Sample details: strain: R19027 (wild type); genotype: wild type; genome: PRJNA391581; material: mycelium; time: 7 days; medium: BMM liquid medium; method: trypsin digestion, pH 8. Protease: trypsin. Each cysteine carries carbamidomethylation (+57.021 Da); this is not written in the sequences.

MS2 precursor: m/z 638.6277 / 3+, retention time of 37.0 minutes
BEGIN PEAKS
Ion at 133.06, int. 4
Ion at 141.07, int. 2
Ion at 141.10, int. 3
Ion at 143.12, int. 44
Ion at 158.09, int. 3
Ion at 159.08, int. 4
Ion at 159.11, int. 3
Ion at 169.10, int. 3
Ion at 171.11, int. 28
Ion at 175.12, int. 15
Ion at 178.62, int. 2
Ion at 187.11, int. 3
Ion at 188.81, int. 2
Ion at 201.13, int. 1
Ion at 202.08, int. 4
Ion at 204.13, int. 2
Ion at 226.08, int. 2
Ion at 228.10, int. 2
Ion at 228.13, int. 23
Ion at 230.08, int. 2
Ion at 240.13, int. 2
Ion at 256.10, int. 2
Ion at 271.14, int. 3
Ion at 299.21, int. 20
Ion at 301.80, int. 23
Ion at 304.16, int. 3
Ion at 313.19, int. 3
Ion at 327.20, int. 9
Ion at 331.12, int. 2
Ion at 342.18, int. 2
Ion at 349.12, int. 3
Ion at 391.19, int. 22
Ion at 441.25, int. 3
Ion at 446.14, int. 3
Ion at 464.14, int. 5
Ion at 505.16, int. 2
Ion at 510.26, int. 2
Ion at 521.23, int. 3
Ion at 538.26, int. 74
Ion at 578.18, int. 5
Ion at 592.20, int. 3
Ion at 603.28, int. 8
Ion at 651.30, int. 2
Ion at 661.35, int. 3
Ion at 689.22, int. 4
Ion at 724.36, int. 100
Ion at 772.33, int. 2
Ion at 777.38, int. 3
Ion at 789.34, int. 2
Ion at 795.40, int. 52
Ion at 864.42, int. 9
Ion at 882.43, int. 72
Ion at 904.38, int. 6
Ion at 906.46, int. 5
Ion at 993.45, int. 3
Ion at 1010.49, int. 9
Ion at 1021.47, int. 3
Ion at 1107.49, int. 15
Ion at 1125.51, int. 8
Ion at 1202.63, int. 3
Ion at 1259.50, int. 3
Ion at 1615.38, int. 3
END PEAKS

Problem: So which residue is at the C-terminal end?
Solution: It is arginine (R).

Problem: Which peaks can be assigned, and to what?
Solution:
175.12 y1 +R
304.16 y2 +E
391.19 y3 +S
538.26 y4 +F
724.36 y6 +SV
795.40 y7 +A
882.43 y8 +S
1010.49 y9 +Q
1125.51 y10 +D
171.11 b2 +AV
228.13 b3 +G
327.20 b4 +V
441.25 b5 +N
904.38 b10
158.09 y1-NH3
521.23 y4-NH3
777.38 y7-H2O
864.42 y8-H2O
1107.49 y10-H2O
510.26 b6-H2O
772.33 b9-NH3
143.12 a2
299.21 a4
141.07 int SA-H2O
159.08 int SA
159.11 int SV-CO
169.10 int SV-H2O
187.11 int SV
202.08 int NS
271.14 int GVN
331.12 int DQS
349.12 int SGGM(ox)

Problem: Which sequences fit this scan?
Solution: AVGVNSGGM(ox)DQSASVFSER [99%]